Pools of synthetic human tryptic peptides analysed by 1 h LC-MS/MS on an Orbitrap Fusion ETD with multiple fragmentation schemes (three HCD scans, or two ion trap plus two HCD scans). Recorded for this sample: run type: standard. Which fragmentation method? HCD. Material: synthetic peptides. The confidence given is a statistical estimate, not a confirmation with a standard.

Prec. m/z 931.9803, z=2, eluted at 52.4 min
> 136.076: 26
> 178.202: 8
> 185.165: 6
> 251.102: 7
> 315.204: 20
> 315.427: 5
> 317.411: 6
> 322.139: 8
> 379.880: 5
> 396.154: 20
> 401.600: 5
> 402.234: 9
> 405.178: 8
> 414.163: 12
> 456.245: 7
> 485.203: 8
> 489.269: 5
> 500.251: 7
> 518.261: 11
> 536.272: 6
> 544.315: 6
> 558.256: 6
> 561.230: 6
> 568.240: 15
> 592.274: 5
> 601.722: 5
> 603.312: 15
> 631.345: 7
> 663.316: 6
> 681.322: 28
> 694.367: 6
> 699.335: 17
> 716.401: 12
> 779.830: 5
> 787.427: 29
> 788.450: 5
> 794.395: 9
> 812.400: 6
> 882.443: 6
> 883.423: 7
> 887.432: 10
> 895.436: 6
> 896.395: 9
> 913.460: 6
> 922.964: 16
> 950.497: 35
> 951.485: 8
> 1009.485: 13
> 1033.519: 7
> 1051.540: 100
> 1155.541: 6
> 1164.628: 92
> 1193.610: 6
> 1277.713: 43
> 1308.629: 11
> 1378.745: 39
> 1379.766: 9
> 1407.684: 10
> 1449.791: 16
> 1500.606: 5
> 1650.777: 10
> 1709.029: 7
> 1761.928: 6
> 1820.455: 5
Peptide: YSYATLITYAINSSPAK
Reliability: 0.99
Not ruled out: none in contention
Modified residues: none; Calculated mass: 1861.9462 Da; Error: -0.1 ppm; Share of listed intensity explained: 68%; Neutral mass: 1861.946 Da
Fragment assignments:
m/z 136.076: immonium Y
m/z 251.102: b2
m/z 315.204: y3
m/z 322.139: internal SYA
m/z 396.154: b3-H2O
m/z 402.234: y4
m/z 414.163: b3
m/z 485.203: b4
m/z 489.269: y5
m/z 568.240: b5-H2O
m/z 603.312: y6
m/z 681.322: b6-H2O
m/z 699.335: b6
m/z 716.401: y7
m/z 787.427: y8
m/z 794.395: b7-H2O
m/z 913.460: b8
m/z 922.964: prec-H2O++
m/z 950.497: y9
m/z 1033.519: y10-H2O
m/z 1051.540: y10
m/z 1164.628: y11
m/z 1277.713: y12
m/z 1378.745: y13
m/z 1449.791: y14
Likely interfering peptide: VLGGEVDALLEEYAQEK/2 at m/z 931.97, with b5 456.245, y7 896.395, y8 1009.485, y10 1193.610, y11 1308.629, y15 1650.777